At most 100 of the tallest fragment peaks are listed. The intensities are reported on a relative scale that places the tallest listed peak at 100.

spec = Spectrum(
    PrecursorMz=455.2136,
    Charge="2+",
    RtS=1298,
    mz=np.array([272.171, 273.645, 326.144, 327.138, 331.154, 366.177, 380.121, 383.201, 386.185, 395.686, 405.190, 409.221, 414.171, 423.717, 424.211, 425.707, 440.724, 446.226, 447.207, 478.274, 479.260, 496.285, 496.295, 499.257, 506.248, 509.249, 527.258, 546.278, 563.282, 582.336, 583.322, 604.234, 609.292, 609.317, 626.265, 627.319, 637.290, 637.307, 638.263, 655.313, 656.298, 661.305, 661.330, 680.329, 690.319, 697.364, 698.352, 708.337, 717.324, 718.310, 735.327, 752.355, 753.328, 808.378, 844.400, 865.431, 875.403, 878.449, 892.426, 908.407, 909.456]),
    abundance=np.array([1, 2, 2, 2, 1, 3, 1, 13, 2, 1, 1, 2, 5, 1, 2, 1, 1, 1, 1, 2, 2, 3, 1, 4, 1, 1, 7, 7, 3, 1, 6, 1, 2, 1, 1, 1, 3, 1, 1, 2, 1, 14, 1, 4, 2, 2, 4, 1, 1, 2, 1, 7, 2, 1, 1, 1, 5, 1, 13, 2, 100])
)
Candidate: TFDHFSR, 90%
Modifications: none | Calculated monoisotopic mass: 908.4141 Da | Precursor mass error: -1.6 ppm | Matched intensity: 11% | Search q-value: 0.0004 | Measured neutral mass: 908.413 Da | Residues whose order the peaks leave open: F5-R7
Ion assignments: y3 (409.221), y4 (546.278), y4(2+) (273.645), y5 (661.305), y5(2+) (331.154), y6 (808.378), y6-H2O(2+) (395.686)

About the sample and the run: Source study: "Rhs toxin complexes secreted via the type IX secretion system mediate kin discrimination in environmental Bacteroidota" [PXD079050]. The sample was taken from Chryseobacterium nematophagum. The sample: material: culture supernatant (secreted proteins); time: overnight culture; extract: TCA precipitation. Protease for the digest: trypsin. Instrument: timsTOF HT.